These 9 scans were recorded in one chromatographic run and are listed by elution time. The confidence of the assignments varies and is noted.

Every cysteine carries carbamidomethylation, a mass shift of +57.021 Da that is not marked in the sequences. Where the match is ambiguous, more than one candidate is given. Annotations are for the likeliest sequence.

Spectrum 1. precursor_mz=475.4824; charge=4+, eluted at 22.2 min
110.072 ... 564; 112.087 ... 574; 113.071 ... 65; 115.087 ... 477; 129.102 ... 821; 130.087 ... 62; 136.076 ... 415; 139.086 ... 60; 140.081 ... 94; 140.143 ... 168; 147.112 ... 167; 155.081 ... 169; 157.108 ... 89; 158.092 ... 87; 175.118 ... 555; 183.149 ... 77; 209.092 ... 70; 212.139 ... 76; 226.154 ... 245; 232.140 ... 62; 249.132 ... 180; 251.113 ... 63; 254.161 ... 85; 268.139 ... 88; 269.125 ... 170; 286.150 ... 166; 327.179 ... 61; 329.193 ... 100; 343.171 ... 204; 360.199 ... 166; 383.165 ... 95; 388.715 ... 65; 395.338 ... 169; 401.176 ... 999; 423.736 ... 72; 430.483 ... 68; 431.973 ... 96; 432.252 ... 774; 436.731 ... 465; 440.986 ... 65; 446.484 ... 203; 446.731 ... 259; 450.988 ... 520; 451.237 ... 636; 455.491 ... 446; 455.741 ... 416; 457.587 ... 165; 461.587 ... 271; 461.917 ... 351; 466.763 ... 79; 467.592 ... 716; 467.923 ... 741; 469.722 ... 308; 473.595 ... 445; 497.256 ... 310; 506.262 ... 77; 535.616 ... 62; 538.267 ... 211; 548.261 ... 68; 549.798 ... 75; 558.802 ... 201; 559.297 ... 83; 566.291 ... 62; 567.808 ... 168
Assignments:
175.118  y1
232.140  y2
360.199  y3
497.256  y4
249.132  y4^2+
327.179  y5^2+
432.252  y7^2+
286.150  b2
401.176  b3
343.171  b5^2+
157.108  y1-18
158.092  y1-17
423.736  y7-17^2+
466.763  y8-98^2+
558.802  y10-98^2+
268.139  b2-18
269.125  b2-17
383.165  b3-18
469.722  b8-98^2+
450.988  precursor-98^4+
110.072  imm(H)
112.087  imm(R-17)
451.237  precursor-98^4+ iso1
Best hit: ERDQRPSS[Phospho]PIRHQGR (confidence 85%) / ERDQRPS[Phospho]SPIRHQGR (confidence 15%)
Bond coverage: 9 of 14 | Neutral mass: 1897.900 Da

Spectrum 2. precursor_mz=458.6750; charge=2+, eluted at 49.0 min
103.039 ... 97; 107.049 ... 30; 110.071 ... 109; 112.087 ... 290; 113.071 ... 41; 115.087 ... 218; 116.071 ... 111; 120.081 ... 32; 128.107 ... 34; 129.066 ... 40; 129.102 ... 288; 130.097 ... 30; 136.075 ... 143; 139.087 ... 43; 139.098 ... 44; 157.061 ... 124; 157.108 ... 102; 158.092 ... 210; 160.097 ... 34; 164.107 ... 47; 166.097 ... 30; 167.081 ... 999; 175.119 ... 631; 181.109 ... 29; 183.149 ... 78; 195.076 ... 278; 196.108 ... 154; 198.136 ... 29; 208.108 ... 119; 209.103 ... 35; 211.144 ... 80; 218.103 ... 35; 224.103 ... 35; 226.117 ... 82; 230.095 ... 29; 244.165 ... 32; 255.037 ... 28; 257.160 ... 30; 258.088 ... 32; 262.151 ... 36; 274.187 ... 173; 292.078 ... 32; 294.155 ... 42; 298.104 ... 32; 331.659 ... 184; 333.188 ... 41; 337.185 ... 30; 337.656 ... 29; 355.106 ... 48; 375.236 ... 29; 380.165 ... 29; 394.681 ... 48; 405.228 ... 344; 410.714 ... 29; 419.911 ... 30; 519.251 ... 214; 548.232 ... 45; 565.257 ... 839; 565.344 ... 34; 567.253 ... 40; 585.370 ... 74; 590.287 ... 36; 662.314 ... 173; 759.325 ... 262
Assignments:
175.119  y1
274.187  y2
405.228  y3
565.257  y4
662.314  y5
331.659  y5^2+
255.037  b2
157.108  y1-18
158.092  y1-17
257.160  y2-17
548.232  y4-17
157.061  b2-98
112.087  imm(R-17)
Best hit: SS[Phospho]PCMVR (confidence 70%) / S[Phospho]SPCMVR (confidence 25%)
Neutral mass: 915.335 Da

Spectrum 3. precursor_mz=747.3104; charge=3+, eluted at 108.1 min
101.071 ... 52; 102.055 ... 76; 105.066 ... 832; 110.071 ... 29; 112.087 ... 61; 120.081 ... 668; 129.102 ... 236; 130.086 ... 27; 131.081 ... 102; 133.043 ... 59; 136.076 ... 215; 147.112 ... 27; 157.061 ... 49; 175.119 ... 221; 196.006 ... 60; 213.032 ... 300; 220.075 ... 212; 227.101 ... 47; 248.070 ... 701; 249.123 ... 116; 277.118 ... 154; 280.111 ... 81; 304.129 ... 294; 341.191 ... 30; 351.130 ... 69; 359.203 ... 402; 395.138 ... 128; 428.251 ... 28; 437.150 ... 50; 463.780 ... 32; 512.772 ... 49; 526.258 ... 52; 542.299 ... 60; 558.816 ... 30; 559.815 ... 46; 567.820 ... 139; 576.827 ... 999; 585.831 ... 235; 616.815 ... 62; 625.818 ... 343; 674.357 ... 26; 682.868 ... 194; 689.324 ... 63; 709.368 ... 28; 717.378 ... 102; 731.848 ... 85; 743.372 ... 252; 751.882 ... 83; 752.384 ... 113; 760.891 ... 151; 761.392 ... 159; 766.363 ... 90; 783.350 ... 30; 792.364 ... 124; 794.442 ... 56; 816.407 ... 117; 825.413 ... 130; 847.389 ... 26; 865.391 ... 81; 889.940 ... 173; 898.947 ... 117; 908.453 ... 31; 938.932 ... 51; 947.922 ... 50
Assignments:
175.119  y1
359.203  y3
783.350  y6
512.772  y8^2+
625.818  y10^2+
731.848  y12^2+
248.070  b2
395.138  b3
341.191  y3-18
463.780  y8-98^2+
576.827  y10-98^2+
616.815  y10-18^2+
682.868  y12-98^2+
766.363  y13-98^2+
220.075  a2
227.101  internal PE
249.123  internal FE-28
277.118  internal FE
437.150  internal CFE
102.055  imm(E)
112.087  imm(R-17)
120.081  imm(F)
133.043  imm(C(cam))
Best hit: SCFESS[Phospho]PDPELKSRT[Phospho]PSR (confidence 75%) / SCFESS[Phospho]PDPELKS[Phospho]RTPSR (confidence 15%)
Neutral mass: 2238.909 Da

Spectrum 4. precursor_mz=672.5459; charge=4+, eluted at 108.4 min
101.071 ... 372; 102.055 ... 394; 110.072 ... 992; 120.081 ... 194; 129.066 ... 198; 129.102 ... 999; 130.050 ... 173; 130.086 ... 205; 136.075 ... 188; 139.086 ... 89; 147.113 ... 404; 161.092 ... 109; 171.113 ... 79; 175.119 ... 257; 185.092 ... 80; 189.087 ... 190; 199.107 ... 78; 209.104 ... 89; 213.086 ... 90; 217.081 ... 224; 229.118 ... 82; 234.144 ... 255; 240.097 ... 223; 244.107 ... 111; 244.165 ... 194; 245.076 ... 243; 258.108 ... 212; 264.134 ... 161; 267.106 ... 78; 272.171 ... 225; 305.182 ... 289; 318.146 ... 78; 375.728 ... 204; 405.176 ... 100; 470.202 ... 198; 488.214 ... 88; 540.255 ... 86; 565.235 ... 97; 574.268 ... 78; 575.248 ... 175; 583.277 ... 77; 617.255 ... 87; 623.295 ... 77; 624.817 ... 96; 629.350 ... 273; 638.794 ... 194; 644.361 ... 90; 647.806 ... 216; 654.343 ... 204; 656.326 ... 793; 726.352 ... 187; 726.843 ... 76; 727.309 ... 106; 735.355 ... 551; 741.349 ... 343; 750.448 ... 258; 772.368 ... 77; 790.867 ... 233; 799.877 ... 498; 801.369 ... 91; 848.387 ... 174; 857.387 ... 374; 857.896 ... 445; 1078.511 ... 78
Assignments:
147.113  y1
234.144  y2
305.182  y3
656.326  y12^2+
735.355  y14^2+
799.877  y15^2+
857.387  y16^2+
189.087  b2
129.102  y1-18
130.086  y1-17
647.806  y12-17^2+
726.352  y14-18^2+
726.843  y14-17^2+
790.867  y15-18^2+
848.387  y16-18^2+
258.108  b3-98
405.176  b4-98
161.092  a2
171.113  internal TP-28
199.107  internal TP
209.104  internal HA
217.081  internal DE-28
229.118  internal LD
245.076  internal DE
101.071  imm(Q)
102.055  imm(E)
110.072  imm(H)
120.081  imm(F)
857.896  y16^2+ iso1
Best hit: TSS[Phospho]FTEQLDEGTPNRENASTHASK (confidence 60%) / TSSFT[Phospho]EQLDEGTPNRENASTHASK (confidence 10%) / TSSFTEQLDEGT[Phospho]PNRENASTHASK (confidence 10%)
Neutral mass: 2686.154 Da

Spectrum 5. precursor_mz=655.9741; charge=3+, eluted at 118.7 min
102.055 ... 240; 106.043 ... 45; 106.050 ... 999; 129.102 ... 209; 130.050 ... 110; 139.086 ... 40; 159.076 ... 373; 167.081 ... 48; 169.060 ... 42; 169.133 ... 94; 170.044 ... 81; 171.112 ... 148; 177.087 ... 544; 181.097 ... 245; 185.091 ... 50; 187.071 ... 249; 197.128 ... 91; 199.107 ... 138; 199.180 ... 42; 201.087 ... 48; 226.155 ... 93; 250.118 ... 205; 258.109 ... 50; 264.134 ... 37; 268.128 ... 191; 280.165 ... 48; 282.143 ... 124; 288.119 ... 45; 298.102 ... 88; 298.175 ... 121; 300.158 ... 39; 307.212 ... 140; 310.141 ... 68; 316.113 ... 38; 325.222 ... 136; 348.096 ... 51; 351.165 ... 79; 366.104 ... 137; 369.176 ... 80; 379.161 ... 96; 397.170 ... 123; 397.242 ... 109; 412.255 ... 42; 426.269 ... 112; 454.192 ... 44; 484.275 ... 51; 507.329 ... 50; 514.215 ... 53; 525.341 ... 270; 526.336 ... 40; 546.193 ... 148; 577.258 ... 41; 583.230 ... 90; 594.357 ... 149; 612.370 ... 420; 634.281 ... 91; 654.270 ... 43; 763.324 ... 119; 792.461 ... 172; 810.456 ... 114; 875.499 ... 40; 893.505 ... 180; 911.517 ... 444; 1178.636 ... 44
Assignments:
106.050  y1
177.087  y2
226.155  b2
325.222  b3
426.269  b4
525.341  b5
612.370  b6
911.517  b9
159.076  y2-18
288.119  y3-18
307.212  b3-18
507.329  b5-18
594.357  b6-18
298.175  b6-17^2+
792.461  b8-18
893.505  b9-18
1178.636  b12-98
167.081  internal SP-18
169.060  internal EG-18
169.133  internal PV-28
171.112  internal PT-28
181.097  internal PT-18
185.091  internal SP
187.071  internal EG
197.128  internal PV
199.107  internal PT
201.087  internal EA
258.109  internal GEA
298.102  internal EGE-18
316.113  internal EGE
348.096  internal PTS[Phospho]-18
366.104  internal PTS[Phospho]
397.242  internal PVTV
484.275  internal PVTVS
514.215  internal PTEGE
102.055  imm(E)
Best hit: KPVTVSPTTPTS[Phospho]PTEGEAS (confidence 80%) / KPVTVSPTTPT[Phospho]SPTEGEAS (confidence 15%)
Neutral mass: 1964.900 Da

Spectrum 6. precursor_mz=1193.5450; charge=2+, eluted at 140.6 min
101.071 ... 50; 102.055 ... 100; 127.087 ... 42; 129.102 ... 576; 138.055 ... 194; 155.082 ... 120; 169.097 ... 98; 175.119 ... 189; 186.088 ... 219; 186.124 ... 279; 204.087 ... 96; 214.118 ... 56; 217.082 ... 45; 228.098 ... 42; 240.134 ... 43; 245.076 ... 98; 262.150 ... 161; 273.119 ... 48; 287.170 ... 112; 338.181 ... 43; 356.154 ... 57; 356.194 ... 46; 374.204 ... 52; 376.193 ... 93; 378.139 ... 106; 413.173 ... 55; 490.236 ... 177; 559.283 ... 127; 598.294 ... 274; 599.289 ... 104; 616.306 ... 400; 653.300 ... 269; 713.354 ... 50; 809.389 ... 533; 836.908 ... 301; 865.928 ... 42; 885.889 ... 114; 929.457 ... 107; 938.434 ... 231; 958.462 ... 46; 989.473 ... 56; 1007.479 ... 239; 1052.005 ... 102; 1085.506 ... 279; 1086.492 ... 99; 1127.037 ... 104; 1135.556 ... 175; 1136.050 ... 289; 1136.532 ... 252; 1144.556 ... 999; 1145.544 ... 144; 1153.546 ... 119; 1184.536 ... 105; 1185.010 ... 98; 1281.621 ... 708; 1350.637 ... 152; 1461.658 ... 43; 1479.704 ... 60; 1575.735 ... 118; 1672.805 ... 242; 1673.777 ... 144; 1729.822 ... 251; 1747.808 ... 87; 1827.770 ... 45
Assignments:
175.119  y1
262.150  y2
376.193  y3
490.236  y4
653.300  y5
809.389  y7
938.434  y8
1085.506  y9
1281.621  y11
885.889  y15^2+
186.088  b2
273.119  b3
559.283  b6
616.306  b7
713.354  b8
1350.637  y12-98
1672.805  y15-98
836.908  y15-98^2+
1729.822  y16-98
929.457  y17-98^2+
1052.005  y20-98^2+
356.154  b4-18
413.173  b5-18
598.294  b7-18
1007.479  b11-98
1144.556  precursor-98^2+
1184.536  precursor-18^2+
127.087  internal GP-28
155.082  internal GP
186.124  internal GK
287.170  internal TGK
374.204  internal STGK
101.071  imm(Q)
102.055  imm(E)
Best hit: GQSTGKGPPQS[Phospho]PVFEGVYNNSR (confidence 99%)
Bond coverage: 14 of 21 | Neutral mass: 2385.075 Da

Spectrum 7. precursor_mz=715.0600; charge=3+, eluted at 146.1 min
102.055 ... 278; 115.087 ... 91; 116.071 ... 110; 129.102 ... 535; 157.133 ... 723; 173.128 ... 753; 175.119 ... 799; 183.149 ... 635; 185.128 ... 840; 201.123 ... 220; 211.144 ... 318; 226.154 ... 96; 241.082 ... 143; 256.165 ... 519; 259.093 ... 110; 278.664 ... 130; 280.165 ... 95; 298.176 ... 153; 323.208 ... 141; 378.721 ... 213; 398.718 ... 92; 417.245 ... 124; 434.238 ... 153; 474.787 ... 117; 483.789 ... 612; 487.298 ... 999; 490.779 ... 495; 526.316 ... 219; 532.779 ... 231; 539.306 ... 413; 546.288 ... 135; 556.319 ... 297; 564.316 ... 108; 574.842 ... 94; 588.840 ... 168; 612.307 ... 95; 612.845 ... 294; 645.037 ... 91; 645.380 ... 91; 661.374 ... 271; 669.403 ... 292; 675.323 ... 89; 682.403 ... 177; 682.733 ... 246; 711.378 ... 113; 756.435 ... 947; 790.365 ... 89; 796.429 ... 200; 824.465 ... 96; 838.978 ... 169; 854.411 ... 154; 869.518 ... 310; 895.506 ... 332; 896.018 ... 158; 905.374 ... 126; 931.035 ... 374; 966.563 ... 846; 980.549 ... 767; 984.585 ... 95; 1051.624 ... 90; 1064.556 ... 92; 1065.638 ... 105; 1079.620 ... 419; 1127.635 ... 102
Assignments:
175.119  y1
487.298  y4
854.411  y7
1064.556  y9
532.779  y9^2+
185.128  b2
256.165  b3
980.549  b9
490.779  b9^2+
1079.620  b10
588.840  b11^2+
645.380  b12^2+
556.319  y5-98
278.664  y5-98^2+
669.403  y6-98
756.435  y7-98
378.721  y7-98^2+
869.518  y8-98
966.563  y9-98
483.789  y9-98^2+
1065.638  y10-98
838.978  y15-98^2+
931.035  y17-98^2+
157.133  a2
1051.624  a10
682.403  precursor-98^3+
173.128  internal LS-28
183.149  internal PL-28
201.123  internal LS
211.144  internal PL
280.165  internal PLS-18
298.176  internal PLS
682.733  precursor-98^3+ iso1
Best hit: LAALKRPDDVPLSLS[Phospho]PSKR (confidence 99%)
Bond coverage: 8 of 18 | Neutral mass: 2142.158 Da

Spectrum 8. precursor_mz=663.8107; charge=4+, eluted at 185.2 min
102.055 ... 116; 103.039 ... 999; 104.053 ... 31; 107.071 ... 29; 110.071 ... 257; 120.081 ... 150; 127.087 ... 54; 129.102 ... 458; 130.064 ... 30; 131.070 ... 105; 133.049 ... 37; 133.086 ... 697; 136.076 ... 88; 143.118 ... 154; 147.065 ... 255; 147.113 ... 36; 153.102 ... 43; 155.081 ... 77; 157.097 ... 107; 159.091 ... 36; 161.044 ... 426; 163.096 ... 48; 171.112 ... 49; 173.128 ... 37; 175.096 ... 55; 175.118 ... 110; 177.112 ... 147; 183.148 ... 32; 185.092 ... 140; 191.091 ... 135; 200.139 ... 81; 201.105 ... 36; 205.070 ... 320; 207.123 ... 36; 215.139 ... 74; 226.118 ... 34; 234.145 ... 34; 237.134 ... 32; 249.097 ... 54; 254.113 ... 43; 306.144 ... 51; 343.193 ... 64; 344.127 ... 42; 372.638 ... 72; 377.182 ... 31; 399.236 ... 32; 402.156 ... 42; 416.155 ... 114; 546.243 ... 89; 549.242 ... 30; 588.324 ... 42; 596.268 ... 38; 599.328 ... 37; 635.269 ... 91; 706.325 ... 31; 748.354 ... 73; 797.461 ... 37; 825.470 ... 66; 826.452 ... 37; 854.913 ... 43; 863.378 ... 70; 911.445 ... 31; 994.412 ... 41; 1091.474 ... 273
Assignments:
175.118  y1
635.269  y4
748.354  y5
863.378  y6
994.412  y7
1091.474  y8
546.243  y8^2+
854.913  y14^2+
185.092  b2
416.155  b8^2+
254.113  b3-98
596.268  b7-98
157.097  a2
306.144  internal TGF
344.127  internal PMD
377.182  internal TGFA
104.053  imm(M)
110.071  imm(H)
120.081  imm(F)
136.076  imm(Y)
Best hit: SPS[Phospho]AGDVHILTGFAKPMDIYCHR (confidence 80%) / S[Phospho]PSAGDVHILTGFAKPMDIYCHR (confidence 15%)
Neutral mass: 2651.214 Da

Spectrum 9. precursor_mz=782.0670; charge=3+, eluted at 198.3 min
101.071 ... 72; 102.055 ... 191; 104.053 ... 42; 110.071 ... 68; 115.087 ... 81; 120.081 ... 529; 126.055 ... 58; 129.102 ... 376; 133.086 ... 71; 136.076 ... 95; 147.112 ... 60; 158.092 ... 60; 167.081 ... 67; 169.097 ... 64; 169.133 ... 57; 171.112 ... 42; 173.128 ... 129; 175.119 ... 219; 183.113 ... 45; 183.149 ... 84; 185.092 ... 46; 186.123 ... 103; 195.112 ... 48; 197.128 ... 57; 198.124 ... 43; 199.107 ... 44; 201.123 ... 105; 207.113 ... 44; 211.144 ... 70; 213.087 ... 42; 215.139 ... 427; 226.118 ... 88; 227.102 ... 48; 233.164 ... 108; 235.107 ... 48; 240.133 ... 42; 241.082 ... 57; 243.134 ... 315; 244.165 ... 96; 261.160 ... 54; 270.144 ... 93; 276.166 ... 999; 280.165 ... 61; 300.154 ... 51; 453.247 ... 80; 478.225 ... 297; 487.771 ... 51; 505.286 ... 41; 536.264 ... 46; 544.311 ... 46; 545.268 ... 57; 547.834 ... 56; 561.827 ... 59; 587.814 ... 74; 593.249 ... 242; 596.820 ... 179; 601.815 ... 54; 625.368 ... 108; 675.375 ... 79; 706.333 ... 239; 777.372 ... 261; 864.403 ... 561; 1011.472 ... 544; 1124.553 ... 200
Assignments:
175.119  y1
276.166  y2
478.225  y4
593.249  y5
706.333  y6
777.372  y7
864.403  y8
1011.472  y9
1124.553  y10
243.134  b2
300.154  b3
158.092  y1-17
625.368  b6-98
505.286  b10-98^2+
545.268  b10-18^2+
561.827  b11-98^2+
601.815  b11-18^2+
215.139  a2
173.128  internal LS-28
183.113  internal LS-18
183.149  internal PL-28
186.123  internal GK
201.123  internal LS
207.113  internal FS-28
211.144  internal PL
233.164  internal LF-28
235.107  internal FS
261.160  internal LF
102.055  imm(E)
120.081  imm(F)
Best hit: LEGKKS[Phospho]PLSSILFSALDSDTR (confidence 70%) / LEGKKSPLS[Phospho]SILFSALDSDTR (confidence 15%) / LEGKKSPLSS[Phospho]ILFSALDSDTR (confidence 10%)
Neutral mass: 2343.179 Da

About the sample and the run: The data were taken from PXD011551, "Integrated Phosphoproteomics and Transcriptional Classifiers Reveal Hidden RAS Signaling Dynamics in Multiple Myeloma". Organism: Homo sapiens. Conditions of this sample: health: multiple myeloma; strain: AMO-1; extract: phosphopeptide enrichment (Fe3+-IMAC). The peptides result from digestion with trypsin. Peptides were fragmented with HCD and the spectra were recorded on Q Exactive Plus.